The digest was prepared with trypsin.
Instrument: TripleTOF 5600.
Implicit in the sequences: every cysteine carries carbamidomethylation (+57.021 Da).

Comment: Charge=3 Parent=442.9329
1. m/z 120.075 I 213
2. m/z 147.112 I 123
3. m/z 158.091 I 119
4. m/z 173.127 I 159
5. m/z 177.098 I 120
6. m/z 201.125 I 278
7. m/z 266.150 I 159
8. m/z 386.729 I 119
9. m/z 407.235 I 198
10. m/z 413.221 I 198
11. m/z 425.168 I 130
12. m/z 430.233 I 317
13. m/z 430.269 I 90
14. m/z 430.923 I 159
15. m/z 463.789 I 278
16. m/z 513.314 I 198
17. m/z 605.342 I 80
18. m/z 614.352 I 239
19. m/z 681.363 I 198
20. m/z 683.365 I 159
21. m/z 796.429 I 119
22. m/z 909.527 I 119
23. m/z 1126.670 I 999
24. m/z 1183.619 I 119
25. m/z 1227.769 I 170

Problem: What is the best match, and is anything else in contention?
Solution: VTTVILNRPASR (confidence 99%)

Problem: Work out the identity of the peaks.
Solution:
* 430.233 = y4+
* 407.235 = y7++
* 463.789 = y8++
* 513.314 = y9++
* 1126.670 = y10+
* 614.352 = y11++
* 201.125 = b2+
* 158.091 = y1-NH3+
* 413.221 = y4-NH3+
* 683.365 = y6-NH3+
* 796.429 = y7-NH3+
* 909.527 = y8-NH3+
* 605.342 = y11-H2O++
* 173.127 = a2+

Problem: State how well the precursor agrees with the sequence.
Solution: That is an error of -0.8 ppm, since the calculated m/z is 442.9333.

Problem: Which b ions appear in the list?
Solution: b2.

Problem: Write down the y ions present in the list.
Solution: y4, y7, y8, y9, y10 and y11.